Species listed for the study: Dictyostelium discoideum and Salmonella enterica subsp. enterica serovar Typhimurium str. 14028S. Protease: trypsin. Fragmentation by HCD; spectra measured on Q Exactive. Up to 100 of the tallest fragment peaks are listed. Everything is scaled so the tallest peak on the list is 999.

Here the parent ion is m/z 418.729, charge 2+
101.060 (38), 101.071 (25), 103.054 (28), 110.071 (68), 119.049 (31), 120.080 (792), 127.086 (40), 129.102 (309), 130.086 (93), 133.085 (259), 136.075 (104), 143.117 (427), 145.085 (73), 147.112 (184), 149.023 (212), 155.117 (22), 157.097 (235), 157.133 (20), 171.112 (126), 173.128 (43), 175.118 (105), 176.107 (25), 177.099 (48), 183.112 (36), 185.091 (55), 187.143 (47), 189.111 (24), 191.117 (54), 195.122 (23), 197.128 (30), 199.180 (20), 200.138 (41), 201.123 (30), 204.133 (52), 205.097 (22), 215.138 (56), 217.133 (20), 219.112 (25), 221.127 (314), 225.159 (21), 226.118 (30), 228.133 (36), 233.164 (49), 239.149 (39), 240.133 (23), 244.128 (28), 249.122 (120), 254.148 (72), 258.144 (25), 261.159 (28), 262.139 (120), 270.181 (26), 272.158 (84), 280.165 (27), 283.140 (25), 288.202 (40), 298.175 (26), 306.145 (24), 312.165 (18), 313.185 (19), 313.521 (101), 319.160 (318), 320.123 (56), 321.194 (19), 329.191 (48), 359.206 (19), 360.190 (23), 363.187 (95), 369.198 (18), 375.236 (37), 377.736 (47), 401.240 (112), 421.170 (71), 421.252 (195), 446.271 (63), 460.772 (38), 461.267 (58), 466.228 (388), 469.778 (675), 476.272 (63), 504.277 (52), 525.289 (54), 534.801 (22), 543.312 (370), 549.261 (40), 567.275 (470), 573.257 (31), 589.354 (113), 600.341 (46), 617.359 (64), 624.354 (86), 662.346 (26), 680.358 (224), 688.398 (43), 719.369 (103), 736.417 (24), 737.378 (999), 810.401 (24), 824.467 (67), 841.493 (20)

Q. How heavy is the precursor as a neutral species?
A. By the relation M = (m/z − 1.00728) × 2, M is 835.443 Da.

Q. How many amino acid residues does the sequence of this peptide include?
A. Its length is 8 residues.

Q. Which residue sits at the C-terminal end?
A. Lysine [K].

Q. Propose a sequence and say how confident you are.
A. VGLTFGDK
Match probability: 99%

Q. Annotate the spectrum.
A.
120.08 Imm-F
129.10 a2
130.09 y1-NH3
143.12 internal-GL-CO
147.11 y1
157.10 b2
171.11 internal-GL
187.14 internal-LT-CO
197.13 internal-LT-H2O
205.10 internal-FG
215.14 internal-LT
221.13 internal-TF-CO
244.13 y2-H2O
249.12 internal-TF
254.15 internal-GLT-H2O
262.14 y2
270.18 b3
272.16 internal-GLT
306.15 internal-TFG
319.16 y3
320.12 internal-FGD
360.19 y7-H2O 2+
421.17 internal-TFGD
466.23 y4
549.26 y5-H2O
567.28 y5
662.35 y6-H2O
680.36 y6
719.37 y7-H2O
737.38 y7

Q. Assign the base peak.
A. mz=737.378; ion=y7; description=the last 7 residues (GLTFGDK), charge 1+

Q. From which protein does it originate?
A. cAMP-regulated D2 protein (D2, P18142, Dictyostelium discoideum), residues 288 to 295; the same sequence is also encoded elsewhere (other genes: 1).

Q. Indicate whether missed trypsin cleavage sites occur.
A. The peptide contains none.